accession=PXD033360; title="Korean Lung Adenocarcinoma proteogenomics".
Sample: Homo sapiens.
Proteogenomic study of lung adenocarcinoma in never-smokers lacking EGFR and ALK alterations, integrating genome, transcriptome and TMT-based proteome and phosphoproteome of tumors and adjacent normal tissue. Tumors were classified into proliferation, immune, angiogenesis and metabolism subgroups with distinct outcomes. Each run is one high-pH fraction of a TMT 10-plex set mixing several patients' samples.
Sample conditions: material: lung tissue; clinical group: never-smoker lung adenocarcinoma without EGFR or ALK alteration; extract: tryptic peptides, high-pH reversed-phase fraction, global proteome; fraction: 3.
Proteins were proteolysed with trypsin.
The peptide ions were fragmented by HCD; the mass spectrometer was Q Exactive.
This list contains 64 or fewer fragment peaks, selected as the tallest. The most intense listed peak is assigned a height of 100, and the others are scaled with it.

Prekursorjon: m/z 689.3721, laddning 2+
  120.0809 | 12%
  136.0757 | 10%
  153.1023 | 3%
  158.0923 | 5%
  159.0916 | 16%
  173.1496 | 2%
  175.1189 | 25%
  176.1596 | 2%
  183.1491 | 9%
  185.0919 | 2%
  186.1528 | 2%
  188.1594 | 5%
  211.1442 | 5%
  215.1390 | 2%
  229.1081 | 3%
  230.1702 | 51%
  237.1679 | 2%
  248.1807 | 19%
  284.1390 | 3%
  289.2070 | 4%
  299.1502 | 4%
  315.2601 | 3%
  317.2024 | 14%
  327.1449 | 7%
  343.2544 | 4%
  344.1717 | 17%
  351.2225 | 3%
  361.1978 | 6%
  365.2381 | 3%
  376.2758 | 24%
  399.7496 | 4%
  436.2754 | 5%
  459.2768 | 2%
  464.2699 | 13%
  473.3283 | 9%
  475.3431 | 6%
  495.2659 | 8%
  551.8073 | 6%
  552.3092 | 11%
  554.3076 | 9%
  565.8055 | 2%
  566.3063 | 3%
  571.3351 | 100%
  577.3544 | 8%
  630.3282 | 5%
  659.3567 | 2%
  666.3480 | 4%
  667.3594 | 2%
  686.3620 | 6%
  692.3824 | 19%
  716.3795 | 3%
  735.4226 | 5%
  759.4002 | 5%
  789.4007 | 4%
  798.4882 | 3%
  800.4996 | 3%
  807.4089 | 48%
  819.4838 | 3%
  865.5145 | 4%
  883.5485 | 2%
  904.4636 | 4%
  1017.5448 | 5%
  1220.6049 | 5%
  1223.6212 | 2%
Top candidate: [+229.1629]-SFLDDPIWR (0.99)
Calculated mass: 1376.7291 Da
Neutral mass: 1376.730 Da
Order taken from the database: none
Ion assignments: F immonium = 120.0809, y1-NH3 = 158.0923, W immonium = 159.0916, y1 = 175.1189, internal PI-CO = 183.1491, internal PI = 211.1442, cleaved tag = 230.1702, a1 = 289.2070, b1 = 317.2024, y2-NH3 = 344.1717, y2 = 361.1978, a2 = 436.2754, b2 = 464.2699, y4-NH3 = 554.3076, y4 = 571.3351, b3 = 577.3544, y5 = 686.3620, b4 = 692.3824, b5-H2O = 789.4007, b5 = 807.4089, b6 = 904.4636, b7 = 1017.5448